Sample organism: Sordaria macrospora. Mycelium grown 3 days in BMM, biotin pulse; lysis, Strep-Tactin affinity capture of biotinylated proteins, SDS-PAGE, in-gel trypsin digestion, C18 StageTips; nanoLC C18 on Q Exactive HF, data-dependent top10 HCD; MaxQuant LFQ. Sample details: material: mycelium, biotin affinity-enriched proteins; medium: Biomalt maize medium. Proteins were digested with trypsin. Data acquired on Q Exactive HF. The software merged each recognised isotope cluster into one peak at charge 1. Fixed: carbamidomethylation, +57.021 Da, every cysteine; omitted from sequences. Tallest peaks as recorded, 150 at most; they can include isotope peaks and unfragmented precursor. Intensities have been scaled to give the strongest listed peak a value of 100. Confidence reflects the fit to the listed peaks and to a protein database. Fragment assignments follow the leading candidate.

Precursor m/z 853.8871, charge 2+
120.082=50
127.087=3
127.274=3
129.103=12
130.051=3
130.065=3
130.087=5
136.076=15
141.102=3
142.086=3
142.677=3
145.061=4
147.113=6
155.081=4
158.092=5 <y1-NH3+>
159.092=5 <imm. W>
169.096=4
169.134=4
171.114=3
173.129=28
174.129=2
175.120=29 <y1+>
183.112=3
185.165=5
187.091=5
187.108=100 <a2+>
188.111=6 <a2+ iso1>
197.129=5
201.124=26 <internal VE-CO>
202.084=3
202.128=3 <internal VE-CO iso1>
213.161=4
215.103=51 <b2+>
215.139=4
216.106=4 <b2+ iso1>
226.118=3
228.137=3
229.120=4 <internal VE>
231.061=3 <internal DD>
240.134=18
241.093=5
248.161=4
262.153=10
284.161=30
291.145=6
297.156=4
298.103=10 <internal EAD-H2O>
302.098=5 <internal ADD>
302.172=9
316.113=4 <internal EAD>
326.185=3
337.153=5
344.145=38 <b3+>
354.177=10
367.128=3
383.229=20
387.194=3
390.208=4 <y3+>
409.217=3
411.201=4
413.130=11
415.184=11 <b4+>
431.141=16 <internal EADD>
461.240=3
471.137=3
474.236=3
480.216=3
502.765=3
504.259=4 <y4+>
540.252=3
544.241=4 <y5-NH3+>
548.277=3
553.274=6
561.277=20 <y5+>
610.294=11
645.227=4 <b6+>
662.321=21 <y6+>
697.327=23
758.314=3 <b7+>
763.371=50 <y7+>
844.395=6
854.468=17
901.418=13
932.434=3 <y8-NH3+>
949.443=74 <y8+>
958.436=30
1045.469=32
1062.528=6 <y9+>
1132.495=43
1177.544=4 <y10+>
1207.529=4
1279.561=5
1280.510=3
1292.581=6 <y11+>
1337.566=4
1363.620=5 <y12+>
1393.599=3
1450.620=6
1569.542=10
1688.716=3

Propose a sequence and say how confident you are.
DVEADDIWTTGNTNR
Match probability: 99%

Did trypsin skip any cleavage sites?
None.

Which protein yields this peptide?
18S rRNA aminocarboxypropyltransferase (TSR3, A0A8S8ZD57), residues 239 to 253.